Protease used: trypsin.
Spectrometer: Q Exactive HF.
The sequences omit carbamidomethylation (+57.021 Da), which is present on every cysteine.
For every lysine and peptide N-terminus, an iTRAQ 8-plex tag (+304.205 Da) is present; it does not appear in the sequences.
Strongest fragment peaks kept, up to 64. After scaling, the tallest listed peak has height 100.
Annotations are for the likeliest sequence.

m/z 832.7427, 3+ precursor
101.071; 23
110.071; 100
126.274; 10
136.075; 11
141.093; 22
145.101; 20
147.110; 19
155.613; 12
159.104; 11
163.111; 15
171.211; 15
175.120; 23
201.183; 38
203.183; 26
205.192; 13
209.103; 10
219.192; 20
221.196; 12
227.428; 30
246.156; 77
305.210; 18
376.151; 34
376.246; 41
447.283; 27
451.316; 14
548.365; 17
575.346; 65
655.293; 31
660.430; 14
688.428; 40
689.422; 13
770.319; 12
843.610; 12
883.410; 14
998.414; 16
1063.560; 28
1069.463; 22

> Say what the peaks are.
y1 175.120
y2 246.156
y5 655.293
y6 770.319
y7 883.410
y8 998.414
y9 1069.463
b1 376.246
b2 447.283
b3 575.346
b4 688.428
b7 1063.560
int(HA) 209.103
int(PYD) 376.151
immonium Q 101.071
immonium H 110.071
immonium Y 136.075

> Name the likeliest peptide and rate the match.
  AAQLPYDVQHADIDYMDAR | 99%

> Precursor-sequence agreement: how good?
Calculated m/z 832.7425 implies an error of +0.2 ppm.